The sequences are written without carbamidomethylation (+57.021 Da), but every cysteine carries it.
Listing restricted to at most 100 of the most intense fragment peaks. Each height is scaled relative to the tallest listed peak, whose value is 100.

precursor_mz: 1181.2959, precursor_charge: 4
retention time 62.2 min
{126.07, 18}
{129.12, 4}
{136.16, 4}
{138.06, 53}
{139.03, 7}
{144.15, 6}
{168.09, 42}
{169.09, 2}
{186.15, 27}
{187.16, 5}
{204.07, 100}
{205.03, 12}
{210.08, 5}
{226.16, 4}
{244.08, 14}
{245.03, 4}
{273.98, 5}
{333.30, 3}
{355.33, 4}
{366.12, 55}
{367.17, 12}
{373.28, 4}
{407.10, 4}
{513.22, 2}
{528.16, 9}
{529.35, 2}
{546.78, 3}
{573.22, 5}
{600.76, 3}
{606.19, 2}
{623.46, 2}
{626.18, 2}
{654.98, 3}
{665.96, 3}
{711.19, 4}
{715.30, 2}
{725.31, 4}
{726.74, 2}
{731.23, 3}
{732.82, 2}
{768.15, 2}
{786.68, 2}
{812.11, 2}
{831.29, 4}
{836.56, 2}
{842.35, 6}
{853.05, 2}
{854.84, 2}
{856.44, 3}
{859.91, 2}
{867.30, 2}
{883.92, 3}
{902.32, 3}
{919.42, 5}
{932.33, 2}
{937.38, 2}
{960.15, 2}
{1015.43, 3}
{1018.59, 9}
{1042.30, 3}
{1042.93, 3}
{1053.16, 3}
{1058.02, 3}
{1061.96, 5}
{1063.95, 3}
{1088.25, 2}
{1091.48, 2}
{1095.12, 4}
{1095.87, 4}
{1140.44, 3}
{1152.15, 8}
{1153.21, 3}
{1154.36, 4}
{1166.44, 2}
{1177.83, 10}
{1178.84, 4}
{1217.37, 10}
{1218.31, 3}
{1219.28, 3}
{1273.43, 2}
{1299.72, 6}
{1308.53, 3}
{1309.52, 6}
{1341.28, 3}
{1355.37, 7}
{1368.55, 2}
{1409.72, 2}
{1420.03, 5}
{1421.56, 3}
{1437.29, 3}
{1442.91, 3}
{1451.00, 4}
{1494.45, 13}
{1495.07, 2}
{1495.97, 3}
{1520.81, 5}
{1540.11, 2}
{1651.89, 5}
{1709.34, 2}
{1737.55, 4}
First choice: TNTFRPTMPEEVTRPNYPGIMYLQSDFDLGCTCDDKVEPK
How sure: very likely
Precursor error: -0.0 ppm; Bond coverage: 8 of 39; Taxon: Homo sapiens; Residues whose order the peaks leave open: T1-M21, Y22-L23, Q24-D28, G30-C31, T32-D34, D35-V37, P39-K40
Matched peaks: 129.12: y1-H2O | 136.16: immonium Y | 226.16: y2-H2O | 244.08: y2 | 373.28: y3 | 715.30: y6 | 1091.48: y9 | 1217.37: b21++ | 1308.53: y11 | 1355.37: b23++ | 1421.56: y12

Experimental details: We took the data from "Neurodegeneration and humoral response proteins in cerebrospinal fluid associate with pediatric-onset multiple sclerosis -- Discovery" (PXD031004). Taxonomy: Homo sapiens. Sample conditions: material: cerebrospinal fluid; time: first demyelinating attack. Peptides were generated by digestion with trypsin. Source instrument: Orbitrap Fusion. Fragment masses are of low resolution, good to about 0.5 m/z.